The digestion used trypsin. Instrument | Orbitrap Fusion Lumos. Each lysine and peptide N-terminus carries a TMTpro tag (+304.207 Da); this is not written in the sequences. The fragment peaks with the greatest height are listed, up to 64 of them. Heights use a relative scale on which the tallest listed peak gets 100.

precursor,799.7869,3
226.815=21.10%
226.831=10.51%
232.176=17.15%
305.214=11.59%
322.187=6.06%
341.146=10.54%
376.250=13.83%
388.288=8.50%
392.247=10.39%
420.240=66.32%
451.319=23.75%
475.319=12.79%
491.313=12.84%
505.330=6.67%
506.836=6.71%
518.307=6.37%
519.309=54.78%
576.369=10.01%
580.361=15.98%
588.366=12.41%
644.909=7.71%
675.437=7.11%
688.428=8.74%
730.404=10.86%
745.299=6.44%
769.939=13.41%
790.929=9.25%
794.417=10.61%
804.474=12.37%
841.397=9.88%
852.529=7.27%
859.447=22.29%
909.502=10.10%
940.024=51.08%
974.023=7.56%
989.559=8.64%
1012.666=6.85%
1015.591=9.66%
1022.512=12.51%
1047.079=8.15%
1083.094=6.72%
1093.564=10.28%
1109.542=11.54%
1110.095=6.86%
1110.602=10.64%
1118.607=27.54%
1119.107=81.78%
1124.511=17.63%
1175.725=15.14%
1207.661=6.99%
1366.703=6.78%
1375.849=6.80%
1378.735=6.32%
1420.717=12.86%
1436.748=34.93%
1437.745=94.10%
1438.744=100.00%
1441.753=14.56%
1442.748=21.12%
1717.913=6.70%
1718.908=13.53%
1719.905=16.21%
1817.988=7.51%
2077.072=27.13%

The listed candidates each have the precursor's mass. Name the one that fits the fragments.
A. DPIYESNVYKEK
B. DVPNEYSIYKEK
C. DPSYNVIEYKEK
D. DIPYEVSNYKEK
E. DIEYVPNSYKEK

B, sequence DVPNEYSIYKEK. Ion types: b and y; matched: 11 for A, 20 for B, 12 for C, 11 for D and 11 for E.

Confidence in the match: confident
Fragment ions: 420.240: b1+; 519.309: b2+; 940.024: y10++; 451.319: y1+; 859.447: b5+; 580.361: y2+; 1175.725: y4+; 491.313: a2+; 1022.512: b6+; 588.366: y4++; 305.214: tag ion; 1109.542: b7+; 730.404: b4+; 341.146: internal PNE; 392.247: a1+; 909.502: b10++; 688.428: y6++; 989.559: y11++; 644.909: y5++; 974.023: b11++; 1817.988: b10+; 1012.666: y3+; 1375.849: y6+; 506.836: y3++